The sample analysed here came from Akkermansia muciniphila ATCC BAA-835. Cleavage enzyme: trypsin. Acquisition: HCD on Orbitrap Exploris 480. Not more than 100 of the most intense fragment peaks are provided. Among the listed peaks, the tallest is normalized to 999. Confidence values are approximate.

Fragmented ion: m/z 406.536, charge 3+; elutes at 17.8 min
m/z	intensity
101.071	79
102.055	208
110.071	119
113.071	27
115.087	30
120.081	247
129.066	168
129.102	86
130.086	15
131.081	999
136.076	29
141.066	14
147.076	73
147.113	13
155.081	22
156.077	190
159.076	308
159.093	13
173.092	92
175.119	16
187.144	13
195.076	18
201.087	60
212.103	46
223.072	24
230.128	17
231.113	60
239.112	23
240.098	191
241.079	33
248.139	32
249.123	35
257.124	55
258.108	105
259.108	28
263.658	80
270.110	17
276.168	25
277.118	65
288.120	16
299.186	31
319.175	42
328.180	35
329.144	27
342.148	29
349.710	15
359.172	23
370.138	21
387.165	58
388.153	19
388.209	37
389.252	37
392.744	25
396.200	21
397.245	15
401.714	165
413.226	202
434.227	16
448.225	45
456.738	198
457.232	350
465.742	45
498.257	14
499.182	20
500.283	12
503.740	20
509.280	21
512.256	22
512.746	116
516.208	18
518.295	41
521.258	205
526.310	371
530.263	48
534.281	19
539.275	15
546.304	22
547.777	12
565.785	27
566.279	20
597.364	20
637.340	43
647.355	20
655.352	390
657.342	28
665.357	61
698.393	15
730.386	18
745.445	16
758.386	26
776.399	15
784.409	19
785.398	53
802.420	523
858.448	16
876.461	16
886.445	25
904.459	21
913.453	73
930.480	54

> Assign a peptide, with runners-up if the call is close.
SAEQFEIRTH (0.99)

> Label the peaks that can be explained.
y1 156.077
y2 257.124
y2(2+) 129.066
y3 413.226
y4 526.310
y4(2+) 263.658
y5 655.352
y5(2+) 328.180
y6 802.420
y6(2+) 401.714
y7 930.480
y7(2+) 465.742
y8(2+) 530.263
y9(2+) 565.785
b2 159.076
b3 288.120
y2-H2O 239.112
y3-NH3 396.200
y4-NH3 509.280
y5-H2O 637.340
y5-H2O(2+) 319.175
y6-H2O 784.409
y6-NH3 785.398
y7-NH3 913.453
y7-H2O(2+) 456.738
y7-NH3(2+) 457.232
y8-H2O(2+) 521.258
b2-H2O 141.066
b3-H2O 270.110
a2 131.081
int AE-CO 173.092
int AE 201.087
int EQ-H2O 240.098
int FE-CO 249.123
int EQ 258.108
int FE-H2O 259.108
int FE 277.118
int AEQ 329.144
int EIRT 500.283
int FEIR 546.304
imm Q 101.071
imm E 102.055
imm H 110.071
imm F 120.081

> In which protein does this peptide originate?
Small ribosomal subunit protein uS10 (rpsJ, B2UMU1), residues 61 to 70.

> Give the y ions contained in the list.
y1, y2, y3, y4, y5, y6, y7, y8 and y9.